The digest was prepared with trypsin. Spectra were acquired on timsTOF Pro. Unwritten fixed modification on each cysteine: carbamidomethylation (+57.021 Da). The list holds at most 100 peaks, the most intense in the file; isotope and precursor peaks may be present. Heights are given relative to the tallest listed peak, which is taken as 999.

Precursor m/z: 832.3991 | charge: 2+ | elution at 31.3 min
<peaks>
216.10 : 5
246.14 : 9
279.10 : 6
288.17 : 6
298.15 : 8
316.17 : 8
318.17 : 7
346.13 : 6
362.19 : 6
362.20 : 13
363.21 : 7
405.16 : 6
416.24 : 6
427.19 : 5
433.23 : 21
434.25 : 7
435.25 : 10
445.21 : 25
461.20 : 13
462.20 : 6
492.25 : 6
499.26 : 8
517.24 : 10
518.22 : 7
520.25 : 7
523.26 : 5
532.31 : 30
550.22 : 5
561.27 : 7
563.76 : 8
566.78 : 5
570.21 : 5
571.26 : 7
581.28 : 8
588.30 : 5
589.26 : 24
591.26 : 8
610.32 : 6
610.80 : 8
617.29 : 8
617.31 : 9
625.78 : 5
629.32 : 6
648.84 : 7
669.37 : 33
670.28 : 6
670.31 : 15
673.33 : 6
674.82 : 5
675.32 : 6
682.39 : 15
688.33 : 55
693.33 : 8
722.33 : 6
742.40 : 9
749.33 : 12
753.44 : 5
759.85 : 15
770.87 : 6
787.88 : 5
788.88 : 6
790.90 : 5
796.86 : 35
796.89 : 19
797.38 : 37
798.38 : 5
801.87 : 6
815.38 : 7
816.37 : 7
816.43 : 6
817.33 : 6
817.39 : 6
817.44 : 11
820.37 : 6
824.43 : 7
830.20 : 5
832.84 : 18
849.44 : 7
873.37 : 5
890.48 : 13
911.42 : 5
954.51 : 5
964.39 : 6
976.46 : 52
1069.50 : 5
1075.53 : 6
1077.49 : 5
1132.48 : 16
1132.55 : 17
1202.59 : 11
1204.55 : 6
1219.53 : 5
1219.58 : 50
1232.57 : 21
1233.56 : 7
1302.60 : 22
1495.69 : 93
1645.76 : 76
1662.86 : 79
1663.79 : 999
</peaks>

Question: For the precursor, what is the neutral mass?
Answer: 1662.784 Da, calculated as (m/z − 1.00728) × 2.

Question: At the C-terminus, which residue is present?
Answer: Lysine, symbol K.

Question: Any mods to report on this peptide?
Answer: Negative.

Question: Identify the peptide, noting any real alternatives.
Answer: APFESGVCFHVATNK (very strong, 99%)

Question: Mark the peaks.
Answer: precursor+ 1663.79, y13+ 1495.69, b7+ 688.33, y8+ 976.46, y11+ 1219.58, y6+ 669.37, y5+ 532.31, b4+ 445.21, b6+ 589.26, b12+ 1302.60, y4+ 433.23, y10+ 1132.55, b10+ 1132.48, b7-H2O+ 670.31, internal-PFES 461.20, y3+ 362.20, b3-H2O+ 298.15, a6+ 561.27, internal-PFESG 518.22, y7+ 816.43, y12++ 13C 675.32, a3+ 288.17, y9+ 1075.53, y10++ 566.78, y12++ 674.82, y14-H2O++ 787.88, b4-H2O+ 427.19

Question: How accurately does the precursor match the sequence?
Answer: +0.7 ppm, based on a calculated m/z of 832.3985.

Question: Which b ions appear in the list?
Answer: b4, b6, b7, b10 and b12.

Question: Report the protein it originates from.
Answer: Lipoprotein (CCNA_01534, A0A0H3C865), residues 27 to 41.